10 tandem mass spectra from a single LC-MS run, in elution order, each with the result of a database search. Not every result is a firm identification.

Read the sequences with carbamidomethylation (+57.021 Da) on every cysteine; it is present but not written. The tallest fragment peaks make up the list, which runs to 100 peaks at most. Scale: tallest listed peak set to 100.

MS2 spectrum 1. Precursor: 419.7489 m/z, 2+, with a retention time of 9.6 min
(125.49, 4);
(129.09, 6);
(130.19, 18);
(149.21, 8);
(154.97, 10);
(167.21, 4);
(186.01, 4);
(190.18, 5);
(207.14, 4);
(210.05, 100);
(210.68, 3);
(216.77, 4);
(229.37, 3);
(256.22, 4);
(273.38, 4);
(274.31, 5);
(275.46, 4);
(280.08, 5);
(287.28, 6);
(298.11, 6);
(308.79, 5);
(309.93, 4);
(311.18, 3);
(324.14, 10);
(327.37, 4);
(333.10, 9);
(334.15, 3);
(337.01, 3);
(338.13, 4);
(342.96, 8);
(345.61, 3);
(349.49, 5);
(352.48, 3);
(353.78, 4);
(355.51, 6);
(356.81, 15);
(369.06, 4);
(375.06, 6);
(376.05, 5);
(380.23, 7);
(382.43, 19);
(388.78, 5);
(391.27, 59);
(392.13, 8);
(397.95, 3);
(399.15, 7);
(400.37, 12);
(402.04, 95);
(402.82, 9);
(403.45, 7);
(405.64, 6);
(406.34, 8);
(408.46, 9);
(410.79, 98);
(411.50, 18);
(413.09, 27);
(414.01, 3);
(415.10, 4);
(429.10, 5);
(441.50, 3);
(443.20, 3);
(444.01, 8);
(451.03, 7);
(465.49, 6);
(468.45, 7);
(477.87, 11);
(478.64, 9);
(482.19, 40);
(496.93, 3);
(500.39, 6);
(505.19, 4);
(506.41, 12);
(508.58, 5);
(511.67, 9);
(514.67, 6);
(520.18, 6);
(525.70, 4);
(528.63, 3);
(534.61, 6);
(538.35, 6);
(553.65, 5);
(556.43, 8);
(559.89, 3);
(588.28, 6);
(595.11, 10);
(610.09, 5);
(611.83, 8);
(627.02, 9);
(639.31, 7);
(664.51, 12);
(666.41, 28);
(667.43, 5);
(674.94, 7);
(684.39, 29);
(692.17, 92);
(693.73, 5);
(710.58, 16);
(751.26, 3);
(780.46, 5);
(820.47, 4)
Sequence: unknown
Observed mass: 837.483 Da

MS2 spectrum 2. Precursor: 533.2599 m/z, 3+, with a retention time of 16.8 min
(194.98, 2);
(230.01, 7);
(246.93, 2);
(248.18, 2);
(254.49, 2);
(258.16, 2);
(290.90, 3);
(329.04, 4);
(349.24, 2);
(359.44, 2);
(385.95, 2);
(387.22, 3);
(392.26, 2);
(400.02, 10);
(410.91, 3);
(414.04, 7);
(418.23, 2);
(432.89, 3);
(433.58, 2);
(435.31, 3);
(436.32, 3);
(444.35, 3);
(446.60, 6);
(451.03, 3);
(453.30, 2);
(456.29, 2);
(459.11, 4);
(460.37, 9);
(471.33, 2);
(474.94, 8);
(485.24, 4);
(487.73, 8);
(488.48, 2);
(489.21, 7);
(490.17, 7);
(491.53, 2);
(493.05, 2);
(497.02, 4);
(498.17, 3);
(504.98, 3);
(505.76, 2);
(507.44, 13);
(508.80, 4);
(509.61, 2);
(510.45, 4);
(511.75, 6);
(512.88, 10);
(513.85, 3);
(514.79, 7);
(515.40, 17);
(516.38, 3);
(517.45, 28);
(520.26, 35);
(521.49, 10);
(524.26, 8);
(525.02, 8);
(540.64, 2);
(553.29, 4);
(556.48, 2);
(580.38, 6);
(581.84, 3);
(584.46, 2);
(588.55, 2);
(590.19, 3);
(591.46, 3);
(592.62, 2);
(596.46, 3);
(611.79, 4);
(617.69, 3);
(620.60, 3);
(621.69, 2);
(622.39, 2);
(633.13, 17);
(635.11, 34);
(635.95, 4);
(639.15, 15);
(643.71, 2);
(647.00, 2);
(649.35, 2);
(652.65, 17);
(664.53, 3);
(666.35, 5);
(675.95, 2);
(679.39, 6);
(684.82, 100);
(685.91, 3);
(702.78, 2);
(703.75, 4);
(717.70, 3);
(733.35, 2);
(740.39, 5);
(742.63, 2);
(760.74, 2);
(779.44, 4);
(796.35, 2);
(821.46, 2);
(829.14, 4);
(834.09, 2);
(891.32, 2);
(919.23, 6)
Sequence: TQVGDRYVVEEM(+15.99)R (prob. 99%)
Observed mass: 1596.758 Da
Labelled peaks:
y_10²⁺	635.11
y_11²⁺	684.82
b_2	230.01
b_8²⁺	460.37
b_11²⁺ or b_6-H2O	639.15

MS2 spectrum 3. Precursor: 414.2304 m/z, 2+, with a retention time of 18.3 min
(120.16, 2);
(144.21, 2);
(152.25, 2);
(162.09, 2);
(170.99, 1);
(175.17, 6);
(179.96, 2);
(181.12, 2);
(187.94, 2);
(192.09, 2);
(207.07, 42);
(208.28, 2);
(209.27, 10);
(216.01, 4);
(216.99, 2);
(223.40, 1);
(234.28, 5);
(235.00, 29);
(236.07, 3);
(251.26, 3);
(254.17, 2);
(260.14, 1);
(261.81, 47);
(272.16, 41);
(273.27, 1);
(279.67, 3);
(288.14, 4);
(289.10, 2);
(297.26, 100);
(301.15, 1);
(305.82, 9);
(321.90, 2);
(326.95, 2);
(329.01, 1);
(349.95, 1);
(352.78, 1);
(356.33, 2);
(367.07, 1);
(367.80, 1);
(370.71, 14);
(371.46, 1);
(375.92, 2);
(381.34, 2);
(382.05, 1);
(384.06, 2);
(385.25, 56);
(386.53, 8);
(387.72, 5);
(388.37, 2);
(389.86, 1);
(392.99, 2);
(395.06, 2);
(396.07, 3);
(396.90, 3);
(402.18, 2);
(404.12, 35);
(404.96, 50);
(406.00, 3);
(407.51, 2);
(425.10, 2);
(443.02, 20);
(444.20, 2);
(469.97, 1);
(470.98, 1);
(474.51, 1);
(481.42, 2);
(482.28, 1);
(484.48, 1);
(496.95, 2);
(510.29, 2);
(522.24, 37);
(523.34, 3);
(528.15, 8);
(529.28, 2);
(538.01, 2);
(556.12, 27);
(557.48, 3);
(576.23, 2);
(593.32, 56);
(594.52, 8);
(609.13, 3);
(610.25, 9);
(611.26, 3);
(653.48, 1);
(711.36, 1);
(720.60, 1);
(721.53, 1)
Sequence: SFAHLPR (prob. 99%)
Observed mass: 826.446 Da
Labelled peaks:
y_1	175.17
y_2	272.16
y_3	385.25
y_4	522.24
y_4²⁺	261.81
y_5	593.32
y_5²⁺	297.26
y_6²⁺	370.71
b_2	235.00
b_3	305.82
b_4	443.02
b_5	556.12
b_3-H2O	288.14
a_2	207.07
parent-H2O²⁺	404.96
Imm-F	120.16
b_4 M+1	444.20
y_4 M+1	523.34

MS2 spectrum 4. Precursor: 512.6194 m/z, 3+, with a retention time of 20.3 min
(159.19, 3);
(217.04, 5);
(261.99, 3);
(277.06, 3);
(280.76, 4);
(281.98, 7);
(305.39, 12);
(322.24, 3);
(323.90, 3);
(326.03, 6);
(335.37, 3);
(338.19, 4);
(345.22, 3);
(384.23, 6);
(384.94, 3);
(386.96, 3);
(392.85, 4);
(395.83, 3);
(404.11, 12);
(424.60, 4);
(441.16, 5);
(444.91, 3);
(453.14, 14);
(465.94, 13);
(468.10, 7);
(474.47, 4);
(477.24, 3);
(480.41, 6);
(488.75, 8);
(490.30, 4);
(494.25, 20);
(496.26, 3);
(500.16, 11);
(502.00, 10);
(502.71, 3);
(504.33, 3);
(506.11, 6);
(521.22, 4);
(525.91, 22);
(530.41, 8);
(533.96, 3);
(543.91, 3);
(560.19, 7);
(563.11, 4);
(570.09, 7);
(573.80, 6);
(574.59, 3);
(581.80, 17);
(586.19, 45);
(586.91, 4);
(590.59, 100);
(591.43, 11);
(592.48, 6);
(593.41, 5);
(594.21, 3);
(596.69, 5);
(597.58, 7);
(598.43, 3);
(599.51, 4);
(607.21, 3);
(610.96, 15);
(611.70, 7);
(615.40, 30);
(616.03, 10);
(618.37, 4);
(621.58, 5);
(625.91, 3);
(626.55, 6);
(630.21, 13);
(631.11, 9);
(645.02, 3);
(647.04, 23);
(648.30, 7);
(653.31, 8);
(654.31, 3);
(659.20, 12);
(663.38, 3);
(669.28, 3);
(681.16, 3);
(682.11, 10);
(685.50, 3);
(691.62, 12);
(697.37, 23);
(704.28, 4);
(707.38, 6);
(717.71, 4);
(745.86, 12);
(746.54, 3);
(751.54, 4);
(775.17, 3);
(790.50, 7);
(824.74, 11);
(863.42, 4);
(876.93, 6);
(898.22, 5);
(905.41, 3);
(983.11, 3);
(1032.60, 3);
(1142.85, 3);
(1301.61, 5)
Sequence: LYKGNITDAGVVSAK (prob. 90%)
Observed mass: 1534.836 Da
Labelled peaks:
y_4	404.11
y_6	560.19
y_13²⁺	630.21
b_2	277.06
b_8	905.41
b_8²⁺	453.14
b_9²⁺	488.75
b_12²⁺	616.03

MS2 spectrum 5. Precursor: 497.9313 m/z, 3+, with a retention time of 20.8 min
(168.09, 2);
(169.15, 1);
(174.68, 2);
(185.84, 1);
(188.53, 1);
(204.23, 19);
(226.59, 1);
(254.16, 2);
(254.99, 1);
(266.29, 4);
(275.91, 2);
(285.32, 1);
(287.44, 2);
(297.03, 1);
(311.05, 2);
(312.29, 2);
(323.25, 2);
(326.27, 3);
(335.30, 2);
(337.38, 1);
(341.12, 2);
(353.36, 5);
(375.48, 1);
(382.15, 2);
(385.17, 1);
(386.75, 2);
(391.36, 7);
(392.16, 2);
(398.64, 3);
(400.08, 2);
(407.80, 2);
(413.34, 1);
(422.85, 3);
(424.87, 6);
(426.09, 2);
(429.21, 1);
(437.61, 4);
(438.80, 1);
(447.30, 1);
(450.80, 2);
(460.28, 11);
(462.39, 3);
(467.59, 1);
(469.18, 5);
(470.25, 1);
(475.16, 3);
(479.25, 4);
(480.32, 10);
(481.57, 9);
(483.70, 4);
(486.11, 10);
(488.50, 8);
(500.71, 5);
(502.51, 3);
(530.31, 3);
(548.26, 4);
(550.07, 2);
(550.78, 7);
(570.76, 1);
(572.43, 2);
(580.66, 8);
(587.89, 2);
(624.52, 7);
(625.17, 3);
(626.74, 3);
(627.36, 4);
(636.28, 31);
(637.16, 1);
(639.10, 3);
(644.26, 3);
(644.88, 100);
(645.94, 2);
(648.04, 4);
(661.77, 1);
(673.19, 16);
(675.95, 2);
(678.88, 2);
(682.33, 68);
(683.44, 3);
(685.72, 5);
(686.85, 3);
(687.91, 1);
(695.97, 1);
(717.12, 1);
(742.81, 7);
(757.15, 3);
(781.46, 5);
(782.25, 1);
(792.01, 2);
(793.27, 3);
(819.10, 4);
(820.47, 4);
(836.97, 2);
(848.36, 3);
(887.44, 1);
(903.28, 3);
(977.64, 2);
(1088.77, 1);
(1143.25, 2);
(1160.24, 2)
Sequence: KDGTLEYLRPDGK (prob. 90%)
Observed mass: 1490.772 Da
Labelled peaks:
y_2	204.23
y_7	848.36
y_8	977.64
y_12²⁺	682.33
b_6	644.26
b_11²⁺	644.88
y_8-H2O²⁺	480.32
b_11-H2O²⁺ or b_11-NH3²⁺	636.28
b_12²⁺ or y_12-H2O²⁺	673.19

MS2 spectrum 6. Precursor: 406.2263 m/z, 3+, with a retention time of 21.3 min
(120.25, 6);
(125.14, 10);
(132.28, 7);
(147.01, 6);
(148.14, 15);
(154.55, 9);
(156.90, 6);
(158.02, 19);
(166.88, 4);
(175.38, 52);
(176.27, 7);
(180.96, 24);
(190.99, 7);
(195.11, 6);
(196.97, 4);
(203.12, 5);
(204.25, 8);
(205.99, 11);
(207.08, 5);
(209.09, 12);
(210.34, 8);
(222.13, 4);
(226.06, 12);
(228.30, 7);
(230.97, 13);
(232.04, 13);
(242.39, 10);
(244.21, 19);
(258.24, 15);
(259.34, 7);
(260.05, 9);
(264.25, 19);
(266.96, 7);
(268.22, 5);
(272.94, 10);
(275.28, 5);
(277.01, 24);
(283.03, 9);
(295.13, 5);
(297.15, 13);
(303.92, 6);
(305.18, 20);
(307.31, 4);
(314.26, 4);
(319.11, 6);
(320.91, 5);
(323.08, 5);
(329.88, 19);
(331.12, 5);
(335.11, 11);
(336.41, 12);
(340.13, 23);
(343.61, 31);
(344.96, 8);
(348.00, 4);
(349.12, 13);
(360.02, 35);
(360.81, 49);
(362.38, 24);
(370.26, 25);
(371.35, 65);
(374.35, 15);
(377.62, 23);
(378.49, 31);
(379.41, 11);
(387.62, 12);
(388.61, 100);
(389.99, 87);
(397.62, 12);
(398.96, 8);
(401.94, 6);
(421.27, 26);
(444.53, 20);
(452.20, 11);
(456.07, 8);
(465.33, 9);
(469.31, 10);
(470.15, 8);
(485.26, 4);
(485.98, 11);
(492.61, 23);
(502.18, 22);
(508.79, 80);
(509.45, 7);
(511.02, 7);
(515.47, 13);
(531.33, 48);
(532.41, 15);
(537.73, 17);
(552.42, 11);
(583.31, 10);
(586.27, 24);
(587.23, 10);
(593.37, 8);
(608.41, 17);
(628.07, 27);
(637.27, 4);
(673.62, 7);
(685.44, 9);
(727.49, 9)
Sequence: unknown
Observed mass: 1215.657 Da

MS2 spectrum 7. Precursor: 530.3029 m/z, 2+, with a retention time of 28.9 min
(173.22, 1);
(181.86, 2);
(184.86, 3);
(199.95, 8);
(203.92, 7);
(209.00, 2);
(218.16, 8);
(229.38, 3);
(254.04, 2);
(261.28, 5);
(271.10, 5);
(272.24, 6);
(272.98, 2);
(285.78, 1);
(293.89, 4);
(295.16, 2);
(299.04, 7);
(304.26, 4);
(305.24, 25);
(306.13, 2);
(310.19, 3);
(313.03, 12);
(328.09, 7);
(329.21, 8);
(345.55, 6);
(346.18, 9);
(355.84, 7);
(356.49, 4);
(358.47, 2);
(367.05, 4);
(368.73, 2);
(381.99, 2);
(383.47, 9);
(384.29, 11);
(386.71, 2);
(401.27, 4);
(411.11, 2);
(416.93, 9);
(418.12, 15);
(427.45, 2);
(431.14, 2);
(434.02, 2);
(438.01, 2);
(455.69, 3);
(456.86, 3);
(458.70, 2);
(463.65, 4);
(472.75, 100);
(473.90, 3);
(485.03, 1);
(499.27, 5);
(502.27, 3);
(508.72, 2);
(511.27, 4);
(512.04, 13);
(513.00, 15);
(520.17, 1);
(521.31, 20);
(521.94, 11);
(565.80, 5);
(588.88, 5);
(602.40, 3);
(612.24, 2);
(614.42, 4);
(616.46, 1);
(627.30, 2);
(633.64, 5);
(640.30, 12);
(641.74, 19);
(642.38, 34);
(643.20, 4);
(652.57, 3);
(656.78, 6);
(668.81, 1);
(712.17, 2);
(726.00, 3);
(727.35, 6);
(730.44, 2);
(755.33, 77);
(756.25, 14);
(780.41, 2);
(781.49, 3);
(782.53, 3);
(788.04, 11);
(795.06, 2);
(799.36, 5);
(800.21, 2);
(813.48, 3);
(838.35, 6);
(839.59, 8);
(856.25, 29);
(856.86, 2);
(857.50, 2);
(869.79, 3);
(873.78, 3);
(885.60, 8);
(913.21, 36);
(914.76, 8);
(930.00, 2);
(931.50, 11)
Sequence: DRWAIITGK (prob. 85%); anything else (prob. 15%)
Observed mass: 1058.591 Da
Labelled peaks:
y_2	203.92
y_3	305.24
y_4	418.12
y_6	602.40
y_8²⁺	472.75
b_5	642.38
b_6	755.33
b_7	856.25
b_8	913.21
b_4-NH3	512.04
b_7-H2O	838.35
parent-H2O²⁺	521.31
b_5 M+1	643.20
b_6 M+1	756.25

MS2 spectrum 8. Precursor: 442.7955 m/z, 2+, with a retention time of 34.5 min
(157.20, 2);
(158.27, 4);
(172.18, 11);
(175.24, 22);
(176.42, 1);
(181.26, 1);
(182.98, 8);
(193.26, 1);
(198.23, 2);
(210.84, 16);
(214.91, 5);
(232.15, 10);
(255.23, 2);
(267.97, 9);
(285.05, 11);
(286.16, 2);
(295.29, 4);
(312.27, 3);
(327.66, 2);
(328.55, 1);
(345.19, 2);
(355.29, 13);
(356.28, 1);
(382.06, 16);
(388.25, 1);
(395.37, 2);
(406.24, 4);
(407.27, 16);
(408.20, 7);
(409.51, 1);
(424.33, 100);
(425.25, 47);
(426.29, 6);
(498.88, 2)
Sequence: unassigned
Observed mass: 883.576 Da

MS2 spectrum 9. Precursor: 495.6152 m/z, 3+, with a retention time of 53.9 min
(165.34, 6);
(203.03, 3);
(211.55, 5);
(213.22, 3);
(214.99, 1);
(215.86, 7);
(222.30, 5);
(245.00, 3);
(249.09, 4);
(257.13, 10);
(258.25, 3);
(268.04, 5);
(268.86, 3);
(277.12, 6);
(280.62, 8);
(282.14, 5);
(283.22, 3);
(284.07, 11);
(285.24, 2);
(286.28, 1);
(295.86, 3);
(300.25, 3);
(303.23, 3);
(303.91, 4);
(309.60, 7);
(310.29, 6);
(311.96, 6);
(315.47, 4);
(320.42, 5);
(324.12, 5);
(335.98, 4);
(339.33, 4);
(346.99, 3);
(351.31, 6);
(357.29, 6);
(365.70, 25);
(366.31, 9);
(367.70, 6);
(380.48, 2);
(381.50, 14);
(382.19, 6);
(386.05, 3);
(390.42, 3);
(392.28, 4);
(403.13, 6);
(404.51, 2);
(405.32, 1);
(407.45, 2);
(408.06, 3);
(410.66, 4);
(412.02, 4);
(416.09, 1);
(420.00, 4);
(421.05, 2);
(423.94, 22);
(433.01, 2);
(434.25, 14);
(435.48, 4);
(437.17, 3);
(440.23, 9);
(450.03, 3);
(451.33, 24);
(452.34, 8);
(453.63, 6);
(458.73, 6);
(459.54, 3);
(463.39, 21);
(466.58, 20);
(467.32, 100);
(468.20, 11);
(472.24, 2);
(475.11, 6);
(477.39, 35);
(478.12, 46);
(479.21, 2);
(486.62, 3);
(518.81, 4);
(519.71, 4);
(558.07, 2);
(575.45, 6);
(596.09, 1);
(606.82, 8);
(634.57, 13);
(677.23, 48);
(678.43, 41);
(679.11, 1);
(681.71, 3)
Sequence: no confident match
Observed mass: 1483.824 Da

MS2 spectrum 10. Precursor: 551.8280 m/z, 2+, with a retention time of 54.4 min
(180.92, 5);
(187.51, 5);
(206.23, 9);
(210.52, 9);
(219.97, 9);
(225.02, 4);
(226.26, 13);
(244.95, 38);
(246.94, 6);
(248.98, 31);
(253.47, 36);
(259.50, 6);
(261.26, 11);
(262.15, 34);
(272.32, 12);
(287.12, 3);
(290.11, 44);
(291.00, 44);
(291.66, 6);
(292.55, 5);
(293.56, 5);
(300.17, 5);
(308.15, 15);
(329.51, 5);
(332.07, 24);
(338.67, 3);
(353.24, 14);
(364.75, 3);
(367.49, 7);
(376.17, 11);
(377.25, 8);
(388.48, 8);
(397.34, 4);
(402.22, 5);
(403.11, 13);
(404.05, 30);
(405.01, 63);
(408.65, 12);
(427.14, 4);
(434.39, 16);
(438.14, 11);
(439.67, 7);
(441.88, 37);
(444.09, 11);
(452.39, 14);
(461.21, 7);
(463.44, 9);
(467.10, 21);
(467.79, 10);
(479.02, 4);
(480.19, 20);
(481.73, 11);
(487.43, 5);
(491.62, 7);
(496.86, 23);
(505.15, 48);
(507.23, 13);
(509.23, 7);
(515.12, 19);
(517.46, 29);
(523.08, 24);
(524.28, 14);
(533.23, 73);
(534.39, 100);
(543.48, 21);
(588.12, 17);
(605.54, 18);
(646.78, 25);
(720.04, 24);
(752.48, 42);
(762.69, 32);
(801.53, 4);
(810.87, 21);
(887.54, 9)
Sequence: not identified
Observed mass: 1101.641 Da

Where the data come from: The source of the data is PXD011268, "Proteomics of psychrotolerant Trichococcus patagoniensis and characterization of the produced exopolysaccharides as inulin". The sample analysed here came from Trichococcus patagoniensis. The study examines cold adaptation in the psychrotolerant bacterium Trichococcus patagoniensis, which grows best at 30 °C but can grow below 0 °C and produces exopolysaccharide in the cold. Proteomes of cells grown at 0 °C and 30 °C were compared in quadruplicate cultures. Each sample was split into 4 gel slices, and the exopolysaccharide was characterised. Sample conditions: strain: DSM 18806T; material: cells; treatment: growth at 30 °C; extract: French press lysate, in-gel tryptic digest; fraction: gel slice b. The enzyme used for digestion was trypsin. Measured on LTQ Orbitrap (CID). The fragment scans are low resolution (about ±0.5 m/z).